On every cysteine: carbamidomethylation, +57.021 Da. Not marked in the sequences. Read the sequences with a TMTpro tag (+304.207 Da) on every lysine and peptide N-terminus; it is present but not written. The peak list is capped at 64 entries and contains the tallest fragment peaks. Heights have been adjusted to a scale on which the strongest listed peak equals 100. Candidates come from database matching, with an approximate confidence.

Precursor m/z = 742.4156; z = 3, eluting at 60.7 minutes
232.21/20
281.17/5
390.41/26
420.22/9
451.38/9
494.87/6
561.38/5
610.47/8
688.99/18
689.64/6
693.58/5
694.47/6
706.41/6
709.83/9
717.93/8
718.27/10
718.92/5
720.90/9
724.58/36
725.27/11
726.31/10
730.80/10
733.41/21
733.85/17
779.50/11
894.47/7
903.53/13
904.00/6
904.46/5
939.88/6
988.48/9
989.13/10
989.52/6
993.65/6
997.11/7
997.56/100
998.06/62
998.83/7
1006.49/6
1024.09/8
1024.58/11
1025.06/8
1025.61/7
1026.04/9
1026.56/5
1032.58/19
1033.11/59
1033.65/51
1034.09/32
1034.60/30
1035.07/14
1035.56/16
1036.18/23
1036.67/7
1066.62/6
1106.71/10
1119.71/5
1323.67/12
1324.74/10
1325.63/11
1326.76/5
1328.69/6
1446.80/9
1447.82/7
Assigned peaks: [(232.21, "y2"), (390.41, "y4^2+"), (420.22, "b1"), (494.87, "b7-18^2+"), (610.47, "y8^2+"), (694.47, "y10-18^2+"), (706.41, "b4"), (779.50, "y4"), (894.47, "y5"), (903.53, "y14^2+"), (988.48, "b7-18 or b13-18^2+"), (993.65, "y6"), (997.56, "b13^2+"), (1006.49, "b7"), (1026.04, "b14^2+"), (1106.71, "y7"), (1119.71, "b8"), (1446.80, "b11"), (1447.82, "b11 iso1")]
Putative IDs:
1) DSAQNSVIIVDKN[Deamidated]GR (confident, 99%)
Chemical formula: C82[13C]14H163N23[15N]4O32
Theoretical neutral mass: 2224.2309 Da
Share of listed intensity explained: 30%
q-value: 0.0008
From protein: Transferrin receptor protein 1 (TFRC, P02786)
Protein's organism: Homo sapiens
Precursor neutral mass: 2224.225 Da

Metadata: Biological source: Homo sapiens. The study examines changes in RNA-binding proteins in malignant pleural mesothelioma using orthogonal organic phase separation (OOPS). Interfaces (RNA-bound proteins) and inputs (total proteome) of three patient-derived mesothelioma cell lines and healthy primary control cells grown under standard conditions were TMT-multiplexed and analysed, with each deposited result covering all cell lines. The sample: material: cultured cells; extract: OOPS interface (RNA-bound proteins); mixed conditions: mesothelioma patient-derived cell lines 7T, 8T, 13T and healthy primary control cells. The peptides come from proteins digested with trypsin. Instrument and fragmentation method: Orbitrap Fusion Lumos, CID. Low-resolution MS/MS; allow 0.5 m/z on fragment masses.